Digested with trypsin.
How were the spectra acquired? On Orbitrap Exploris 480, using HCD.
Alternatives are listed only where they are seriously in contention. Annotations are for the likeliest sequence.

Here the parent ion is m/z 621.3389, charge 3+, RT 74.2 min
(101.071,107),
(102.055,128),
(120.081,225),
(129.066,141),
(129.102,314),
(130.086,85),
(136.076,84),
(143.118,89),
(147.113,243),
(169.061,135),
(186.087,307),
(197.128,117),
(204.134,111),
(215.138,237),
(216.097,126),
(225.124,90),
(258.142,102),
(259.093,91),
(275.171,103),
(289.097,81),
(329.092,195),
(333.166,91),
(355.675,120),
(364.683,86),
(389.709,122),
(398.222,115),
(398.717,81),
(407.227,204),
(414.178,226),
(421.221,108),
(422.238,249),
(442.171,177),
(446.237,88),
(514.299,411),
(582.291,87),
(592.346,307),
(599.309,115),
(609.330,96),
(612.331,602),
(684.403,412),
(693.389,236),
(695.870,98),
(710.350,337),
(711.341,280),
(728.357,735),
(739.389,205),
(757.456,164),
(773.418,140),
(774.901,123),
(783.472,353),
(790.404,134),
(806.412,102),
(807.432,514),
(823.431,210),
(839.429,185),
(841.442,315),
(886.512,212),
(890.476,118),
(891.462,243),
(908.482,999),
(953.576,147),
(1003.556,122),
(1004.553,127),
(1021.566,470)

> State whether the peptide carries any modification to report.
No modification to report.

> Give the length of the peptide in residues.
16 residues long.

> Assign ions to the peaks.
147.113 y1
275.171 y2
422.238 y3
592.346 y5
693.389 y6
807.432 y7
908.482 y8
1021.566 y9
728.357 b6
364.683 b6^2
841.442 b7
421.221 b7^2
129.102 y1-H2O
130.086 y1-NH3
258.142 y2-NH3
790.404 y7-NH3
890.476 y8-H2O
891.462 y8-NH3
446.237 y8-NH3^2
1003.556 y9-H2O
1004.553 y9-NH3
225.124 b2-H2O
710.350 b6-H2O
355.675 b6-H2O^2
823.431 b7-H2O
102.055 a1
215.138 a2
216.097 int. TN
101.071 immonium Q
120.081 immonium F

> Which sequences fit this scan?
ELKDQNILTNTGLFQK (99%)

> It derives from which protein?
Chromosome partition protein Smc (DWX27_11250, A0AAQ0LMA8, Bacteroides intestinalis), residues 202 to 217; it is shared, with other genes numbering 4.

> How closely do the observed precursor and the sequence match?
By calculation the m/z is 621.3388, which means an error of +0.2 ppm.